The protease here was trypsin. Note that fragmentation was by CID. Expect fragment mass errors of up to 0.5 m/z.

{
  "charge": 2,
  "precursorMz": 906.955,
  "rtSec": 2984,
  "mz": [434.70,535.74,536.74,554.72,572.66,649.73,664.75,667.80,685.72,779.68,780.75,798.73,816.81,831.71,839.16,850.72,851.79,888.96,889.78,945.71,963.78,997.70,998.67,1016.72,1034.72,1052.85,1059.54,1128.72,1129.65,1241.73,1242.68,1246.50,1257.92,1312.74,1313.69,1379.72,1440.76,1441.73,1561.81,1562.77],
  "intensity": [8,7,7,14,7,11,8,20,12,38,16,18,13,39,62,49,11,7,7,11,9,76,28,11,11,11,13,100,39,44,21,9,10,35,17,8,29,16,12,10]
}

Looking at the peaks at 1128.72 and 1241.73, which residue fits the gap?
Here the gap is 113.01, a match for leucine or isoleucine (L/I) with its residue mass of 113.08.

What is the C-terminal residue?
Lysine, K.

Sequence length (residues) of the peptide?
Number of residues: 17.

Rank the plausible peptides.
TATVQAIMFADETTVSK (confidence 0.99)

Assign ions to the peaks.
y10 (1128.72), y9 (997.70), y8 (850.72), y11 (1241.73), y10 13C (1129.65), y7 (779.68), y12 (1312.74), y13 (1440.76), y9 13C (998.67), y11 13C (1242.68), b8-H2O (798.73), y12 13C (1313.69), y7 13C (780.75), y13 13C (1441.73), b8 (816.81), b15-H2O (1561.81), b7 (685.72), b9-H2O (945.71), b10-H2O (1016.72), b10 (1034.72), y8 13C (851.79), b15-H2O 13C (1562.77), b9 (963.78), y6 (664.75), y4 (434.70), b13 (1379.72), b6 (572.66), y5 (535.74)

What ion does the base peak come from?
You are looking at y10 at m/z 1128.72, which corresponds to the last 10 residues (MFADETTVSK), charge 1+.

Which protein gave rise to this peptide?
aspartate--tRNA ligase (CHLRE_06g279150v5, A8J1X8), residues 124 to 140.